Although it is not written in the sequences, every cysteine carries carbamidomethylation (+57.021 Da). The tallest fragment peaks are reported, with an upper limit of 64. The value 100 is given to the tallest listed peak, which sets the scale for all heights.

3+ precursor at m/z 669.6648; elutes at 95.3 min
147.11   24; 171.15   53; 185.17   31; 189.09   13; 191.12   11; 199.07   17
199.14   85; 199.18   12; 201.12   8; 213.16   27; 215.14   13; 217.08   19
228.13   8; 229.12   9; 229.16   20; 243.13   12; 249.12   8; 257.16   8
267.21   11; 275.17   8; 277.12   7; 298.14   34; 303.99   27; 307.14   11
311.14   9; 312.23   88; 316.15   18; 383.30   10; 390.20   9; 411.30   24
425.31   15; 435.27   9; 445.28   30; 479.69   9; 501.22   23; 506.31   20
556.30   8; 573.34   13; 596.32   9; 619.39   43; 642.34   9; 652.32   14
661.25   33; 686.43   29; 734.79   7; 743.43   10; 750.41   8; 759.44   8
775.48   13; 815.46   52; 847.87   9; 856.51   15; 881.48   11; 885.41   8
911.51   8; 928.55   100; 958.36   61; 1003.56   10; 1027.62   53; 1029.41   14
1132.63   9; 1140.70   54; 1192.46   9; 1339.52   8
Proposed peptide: AFCEPGNVENNGVLAFIR [90%]
PTMs: only the fixed ones
Molecular formula: C88H135N25O27S
Precursor error: +2.3 ppm
Matched intensity: 9%
Cleavages seen: 7 of 17
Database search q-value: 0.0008
Stretches of unproven order: A1-E4, P5-V8, G12-V13, F16-R18
Annotated peaks:
m/z 435.27: y3
m/z 506.31: y4
m/z 619.39: y5
m/z 775.48: y7
m/z 1003.56: y9
m/z 1132.63: y10
m/z 750.41: y14²⁺
m/z 191.12: a2
Probable second peptide in the scan: VVLVLELQGLQK/2 at m/z 669.92, with y1 147.11, b2 199.14, y2 275.17, b3 312.23, b4 411.30, y4 445.28, y5 573.34, y7 815.46, y8 928.55, y9 1027.62, y10 1140.70

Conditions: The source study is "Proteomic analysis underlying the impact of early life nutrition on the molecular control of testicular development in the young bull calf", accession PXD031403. Organism(s): Bos taurus. Sample details: material: testes parenchyma. The peptides come from proteins digested with trypsin. Acquisition: HCD on Q Exactive.